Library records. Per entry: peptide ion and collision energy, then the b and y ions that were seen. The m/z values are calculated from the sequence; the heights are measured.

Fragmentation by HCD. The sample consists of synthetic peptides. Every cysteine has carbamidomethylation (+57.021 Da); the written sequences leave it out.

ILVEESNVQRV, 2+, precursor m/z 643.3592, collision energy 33
[227.175, 64] b2
[274.187, 7] y2
[326.244, 7] b3
[402.246, 11] y3
[455.286, 2] b4
[501.314, 7] y4
[530.275, 1] y9++
[615.357, 10] y5
[702.389, 35] y6
[831.432, 48] y7
[960.474, 92] y8
[1059.543, 100] y9
[1172.627, 14] y10

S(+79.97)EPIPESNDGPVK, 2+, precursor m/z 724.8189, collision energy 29
[147.113, 2] y1
[394.101, 2] b3
[400.255, 6] y4
[471.730, 24] y9++
[507.185, 2] b4
[576.798, 10] y11++
[716.357, 5] y7
[845.400, 2] y8
[942.453, 100] y9
[1055.537, 11] y10
[1152.589, 6] y11

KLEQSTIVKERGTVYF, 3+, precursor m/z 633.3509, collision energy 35
[166.086, 100] y1
[242.186, 10] b2
[329.150, 44] y2
[371.229, 12] b3
[499.287, 5] b4
[500.267, 4] y8++
[549.801, 1] y9++
[586.320, 5] b5
[606.343, 3] y10++
[656.867, 5] y11++
[685.394, 1] b12++
[687.367, 14] b6
[700.383, 3] y12++
[735.917, 22] b13++
[785.452, 37] b14++
[800.451, 13] b7
[828.933, 8] y14++
[866.983, 13] b15++
[871.431, 13] y7
[885.475, 6] y15++
[899.520, 4] b8
[999.526, 21] y8
[1098.594, 15] y9
[1211.678, 5] y10

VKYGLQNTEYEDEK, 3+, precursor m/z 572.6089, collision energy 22
[147.113, 4] y1
[228.171, 40] b2
[276.155, 23] y2
[342.148, 12] y5++
[345.203, 13] b6++
[391.182, 9] y3
[391.234, 5] b3
[402.224, 11] b7++
[406.669, 2] y6++
[448.255, 2] b4
[452.748, 24] b8++
[457.193, 14] y7++
[514.214, 8] y8++
[517.269, 28] b9++
[520.225, 18] y4
[561.340, 5] b5
[578.244, 11] y9++
[598.801, 1] b10++
[634.786, 4] y10++
[663.296, 4] y11++
[683.288, 100] y5
[689.398, 14] b6
[720.836, 12] b12++
[744.828, 82] y12++
[803.441, 13] b7
[808.876, 26] y13++
[812.331, 60] y6
[904.489, 5] b8
[913.379, 27] y7
[1027.422, 26] y8
[1033.531, 5] b9
[1155.480, 1] y9

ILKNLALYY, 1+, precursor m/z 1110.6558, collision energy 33
[227.175, 9] b2
[345.145, 9] y2
[355.270, 13] b3
[458.229, 3] y3
[469.313, 92] b4
[582.397, 56] b5
[653.434, 100] b6
[766.519, 72] b7
[884.488, 15] y7
[929.582, 38] b8
[997.572, 4] y8

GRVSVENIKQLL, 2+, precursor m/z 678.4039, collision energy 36
[132.102, 14] y1
[214.130, 7] b2
[245.186, 6] y2
[313.198, 2] b3
[314.674, 1] b6++
[371.696, 4] b7++
[373.245, 2] y3
[400.230, 4] b4
[428.238, 1] b8++
[492.285, 3] b9++
[499.299, 12] b5
[501.340, 5] y4
[556.315, 70] b10++
[612.857, 15] b11++
[628.341, 33] b6
[742.384, 100] b7
[855.468, 68] b8
[983.563, 80] b9
[1111.622, 4] b10

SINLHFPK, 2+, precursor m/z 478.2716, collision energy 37
[147.113, 34] y1
[201.123, 56] b2
[244.166, 100] y2
[264.650, 5] y4++
[315.166, 39] b3
[321.192, 5] y5++
[378.214, 10] y6++
[391.234, 69] y3
[428.250, 7] b4
[434.756, 5] y7++
[528.293, 35] y4
[565.309, 15] b5
[641.377, 19] y5
[712.378, 5] b6
[755.420, 57] y6

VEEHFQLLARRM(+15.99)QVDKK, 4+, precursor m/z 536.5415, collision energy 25
[147.113, 26] y1
[229.118, 41] b2
[275.208, 69] y2
[358.161, 5] b3
[495.220, 5] b4
[501.293, 3] y12+++
[550.315, 21] y13+++
[596.002, 28] y14+++
[623.653, 100] b15+++
[639.016, 64] y15+++
[666.351, 31] b16+++
[682.030, 31] y16+++

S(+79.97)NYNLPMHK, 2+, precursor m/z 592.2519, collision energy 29
[147.113, 19] y1
[282.049, 8] b2
[284.172, 23] y2
[370.200, 1] y6++
[415.212, 6] y3
[445.112, 5] b3
[451.731, 15] y7++
[508.753, 4] y8++
[512.265, 100] y4
[559.155, 4] b4
[625.349, 27] y5
[672.239, 5] b5
[739.392, 75] y6
[902.455, 22] y7
[1016.498, 3] y8

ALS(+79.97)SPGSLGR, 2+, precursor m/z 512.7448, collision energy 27
[175.119, 3] y1
[185.128, 21] b2
[337.185, 19] y7++
[352.127, 38] b3
[420.684, 5] y8++
[477.226, 3] y9++
[489.278, 15] y5
[673.363, 100] y7
[840.361, 25] y8

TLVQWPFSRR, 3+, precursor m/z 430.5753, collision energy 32
[175.119, 15] y1
[215.139, 20] b2
[331.690, 18] y5++
[418.252, 1] y3
[424.730, 22] y6++
[488.759, 28] y7++
[538.293, 100] y8++
[565.320, 2] y4
[594.835, 15] y9++
[662.373, 16] y5
[848.453, 4] y6